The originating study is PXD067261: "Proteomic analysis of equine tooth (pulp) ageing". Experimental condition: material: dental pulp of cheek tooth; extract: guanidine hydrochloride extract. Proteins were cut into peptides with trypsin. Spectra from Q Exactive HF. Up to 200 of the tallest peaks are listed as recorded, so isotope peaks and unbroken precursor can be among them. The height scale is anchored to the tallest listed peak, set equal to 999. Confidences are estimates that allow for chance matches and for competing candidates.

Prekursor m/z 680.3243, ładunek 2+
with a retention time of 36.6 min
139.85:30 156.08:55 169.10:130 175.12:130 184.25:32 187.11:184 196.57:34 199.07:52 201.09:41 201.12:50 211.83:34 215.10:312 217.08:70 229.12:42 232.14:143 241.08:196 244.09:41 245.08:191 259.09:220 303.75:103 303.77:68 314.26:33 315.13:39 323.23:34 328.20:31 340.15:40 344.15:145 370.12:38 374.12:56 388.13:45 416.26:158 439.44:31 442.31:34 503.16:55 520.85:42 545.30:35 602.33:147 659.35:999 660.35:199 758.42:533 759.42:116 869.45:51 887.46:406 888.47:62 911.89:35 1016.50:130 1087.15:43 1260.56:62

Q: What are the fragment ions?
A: 175.12 is y1 +R; 232.14 is y2 +G; 416.26 is y4 +AL; 545.30 is y5 +E; 602.33 is y6 +G; 659.35 is y7 +G; 758.42 is y8 +V; 887.46 is y9 +E; 1016.50 is y10 +E; 1260.56 is y12 +N[Deamidated]E; 215.10 is b2 +VN[Deamidated]; 344.15 is b3 +E; 328.20 is y3-NH3; 869.45 is y9-H2O; 187.11 is a2; 201.09 is internal-EA; 201.12 is internal-EV-CO; 217.08 is internal-N[Deamidated]E-CO; 229.12 is internal-EV; 241.08 is internal-EE-H2O; 244.09 is internal-GGE; 245.08 is internal-N[Deamidated]E; 259.09 is internal-EE; 315.13 is internal-GGEA; 370.12 is internal-EEE-H2O; 374.12 is internal-N[Deamidated]EE; 388.13 is internal-EEE; 503.16 is internal-N[Deamidated]EEE; 660.35 is y7 isotope; 759.42 is y8 isotope; 888.47 is y9 isotope

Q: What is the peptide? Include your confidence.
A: VN[Deamidated]EEEVGGEALGR
Reliability: almost certain